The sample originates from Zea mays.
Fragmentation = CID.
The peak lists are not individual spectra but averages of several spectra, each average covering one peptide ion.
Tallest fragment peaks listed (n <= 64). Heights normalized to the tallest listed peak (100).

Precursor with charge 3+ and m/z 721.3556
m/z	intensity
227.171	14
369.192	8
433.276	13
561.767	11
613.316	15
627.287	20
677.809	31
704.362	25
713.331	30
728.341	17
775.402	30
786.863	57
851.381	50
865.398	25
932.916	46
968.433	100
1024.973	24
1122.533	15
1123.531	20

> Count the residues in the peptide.
It contains 19 residues.

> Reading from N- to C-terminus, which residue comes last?
R (arginine).

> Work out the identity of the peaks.
227.17 -> b2+, 369.19 -> y3+, 561.77 -> y10++, 613.32 -> y5+, 627.29 -> y11++, 677.81 -> y12++, 713.33 -> y13++, 728.34 -> y6+, 786.86 -> y14++, 851.38 -> y15++, 865.40 -> y7+, 932.92 -> y16++, 968.43 -> y17++, 1024.97 -> y18++, 1122.53 -> y10+, 1123.53 -> y10+ M+1

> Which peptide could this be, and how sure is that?
ILAYEFATMGSLHDMLHGR - 0.99